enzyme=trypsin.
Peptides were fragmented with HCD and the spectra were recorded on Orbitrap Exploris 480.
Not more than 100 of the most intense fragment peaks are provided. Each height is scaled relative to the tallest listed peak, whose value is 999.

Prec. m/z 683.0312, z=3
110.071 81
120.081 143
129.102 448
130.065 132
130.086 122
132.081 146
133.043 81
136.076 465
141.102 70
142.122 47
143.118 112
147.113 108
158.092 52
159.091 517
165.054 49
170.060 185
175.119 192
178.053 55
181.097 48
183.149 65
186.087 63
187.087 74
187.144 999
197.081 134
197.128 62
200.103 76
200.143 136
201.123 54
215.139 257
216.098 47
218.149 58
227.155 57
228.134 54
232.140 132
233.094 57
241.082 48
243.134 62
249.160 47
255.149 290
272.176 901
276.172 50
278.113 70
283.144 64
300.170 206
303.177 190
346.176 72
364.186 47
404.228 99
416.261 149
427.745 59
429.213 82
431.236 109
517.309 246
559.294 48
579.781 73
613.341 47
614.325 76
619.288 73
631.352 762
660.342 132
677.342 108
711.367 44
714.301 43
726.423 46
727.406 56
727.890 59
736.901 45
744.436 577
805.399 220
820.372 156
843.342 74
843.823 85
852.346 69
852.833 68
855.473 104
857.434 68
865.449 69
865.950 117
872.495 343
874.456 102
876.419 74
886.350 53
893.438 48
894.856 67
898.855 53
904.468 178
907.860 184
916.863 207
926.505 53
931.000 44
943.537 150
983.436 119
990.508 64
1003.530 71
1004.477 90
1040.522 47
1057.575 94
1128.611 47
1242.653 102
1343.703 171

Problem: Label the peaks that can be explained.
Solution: 120.08 immonium F, 158.09 y1-NH3, 159.09 immonium W, 175.12 y1, 186.09 int(NA), 187.14 int(TL-CO), 197.13 int(TL-H2O), 200.10 int(AQ), 215.14 int(TL), 216.10 int(TN), 228.13 int(IN), 232.14 y2, 243.13 int(IE), 272.18 a2, 276.17 int(FK), 300.17 b2, 303.18 y3, 416.26 y4, 427.75 y8-H2O++, 429.21 b3, 517.31 y5, 579.78 b10-NH3++, 613.34 y6-H2O, 614.33 y6-NH3, 631.35 y6, 726.42 y7-H2O, 727.41 y7-NH3, 727.89 y14-NH3++, 744.44 y7, 855.47 y8-NH3, 865.45 y16-H2O++, 865.95 y16-NH3++, 872.50 y8, 874.46 y16++, 926.51 y9-NH3, 931.00 y17++, 943.54 y9, 990.51 b8, 1057.58 y10, 1128.61 y11, 1242.65 y12, 1343.70 y13

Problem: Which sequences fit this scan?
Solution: WIEFKTNANAQINTLAGR (confident)
Probable co-eluting peptide: YNMNANEILYC[+57.0215]TQGQAR, 3+, precursor 682.64. Ions: 278.11 b2, 431.24 y4, 559.29 y5, 660.34 y6, 820.37 y7, 983.44 y8